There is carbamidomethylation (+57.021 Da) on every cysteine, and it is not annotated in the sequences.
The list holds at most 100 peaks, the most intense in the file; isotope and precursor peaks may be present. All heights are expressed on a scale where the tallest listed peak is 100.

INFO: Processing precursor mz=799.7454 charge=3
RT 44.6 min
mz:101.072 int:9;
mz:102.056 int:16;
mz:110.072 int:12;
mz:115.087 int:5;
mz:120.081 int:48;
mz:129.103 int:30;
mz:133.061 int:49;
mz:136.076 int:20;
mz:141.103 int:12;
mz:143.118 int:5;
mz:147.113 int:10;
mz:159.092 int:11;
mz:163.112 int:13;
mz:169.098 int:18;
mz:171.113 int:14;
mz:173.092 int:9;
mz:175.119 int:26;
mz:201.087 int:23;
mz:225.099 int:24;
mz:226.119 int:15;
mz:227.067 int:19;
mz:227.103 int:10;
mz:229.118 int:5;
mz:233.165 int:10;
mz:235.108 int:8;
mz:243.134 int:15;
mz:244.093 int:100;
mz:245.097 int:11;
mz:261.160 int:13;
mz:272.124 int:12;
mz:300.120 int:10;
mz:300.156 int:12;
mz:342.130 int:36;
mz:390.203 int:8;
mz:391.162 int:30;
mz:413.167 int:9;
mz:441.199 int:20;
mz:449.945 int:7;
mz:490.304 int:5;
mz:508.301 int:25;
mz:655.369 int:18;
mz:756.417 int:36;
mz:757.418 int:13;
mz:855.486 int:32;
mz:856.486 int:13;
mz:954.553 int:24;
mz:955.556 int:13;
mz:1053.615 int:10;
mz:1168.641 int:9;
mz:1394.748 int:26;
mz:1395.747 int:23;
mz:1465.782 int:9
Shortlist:
1. DQFLEVAEAPEDVVVTFPVHR [99%]
PTMs: none
Formula: C109H165N27O34
Monoisotopic mass: 2396.2012 Da
Mass error: +5.5 ppm
Matched intensity: 78%
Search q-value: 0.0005
Measured neutral mass: 2396.214 Da
Peptide ends: one end was not made by the enzyme
Order taken from the database: D1-Q2, L4-E8, P10-E11, P18-H20
Annotated peaks: 175.119 [y_1 +R], 508.301 [y_4 +PVH], 655.369 [y_5 +F], 756.417 [y_6 +T], 855.486 [y_7 +V], 954.553 [y_8 +V], 1053.615 [y_9 +V], 1168.641 [y_10 +D], 1394.748 [y_12 +PE], 1465.782 [y_13 +A], 244.093 [b_2 +DQ], 391.162 [b_3 +F], 227.067 [b_2-NH3], 141.103 [AP-CO internal], 143.118 [VA-CO internal], 169.098 [AP internal], 171.113 [VA internal], 173.092 [AE-CO internal], 201.087 [AE internal], 227.103 [PE internal], 229.118 [EV internal], 233.165 [FL-CO internal], 243.134 [LE internal], 261.160 [FL internal], 272.124 [AEA internal], 300.156 [EVA internal], 342.130 [PED internal], 390.203 [FLE internal], 413.167 [APED internal], 441.199 [PEDV internal], 101.072 [immonium Q], 102.056 [immonium E], 110.072 [immonium H], 120.081 [immonium F], 245.097 [b_2 13C], 757.418 [y_6 13C], 856.486 [y_7 13C], 955.556 [y_8 13C], 1395.747 [y_12 13C]

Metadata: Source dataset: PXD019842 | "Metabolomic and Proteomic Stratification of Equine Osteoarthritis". In terms of species, the sample is from Equus caballus. Sample conditions: material: synovial fluid; extract: native (no depletion). The proteins were cleaved with trypsin. Spectra from Q Exactive.